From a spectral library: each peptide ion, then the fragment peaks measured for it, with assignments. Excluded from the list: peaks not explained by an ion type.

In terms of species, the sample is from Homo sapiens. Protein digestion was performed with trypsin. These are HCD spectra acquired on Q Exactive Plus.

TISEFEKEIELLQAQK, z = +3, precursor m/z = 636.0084
120.081	155	imm F
129.102	269	y1-H2O+
147.113	88	y1+
187.144	999	a2+
215.139	220	b2+
257.162	60	y2-H2O+
346.207	70	y3+
474.266	120	y4+
587.357	69	y5+
700.433	84	y6+
738.411	59	y12++
738.911	76	y12++ isotope
829.480	77	y7+
837.935	83	y14-NH3++
846.445	422	y14++
942.556	91	y8+
1071.598	200	y9+
Confidence in the match: 0.99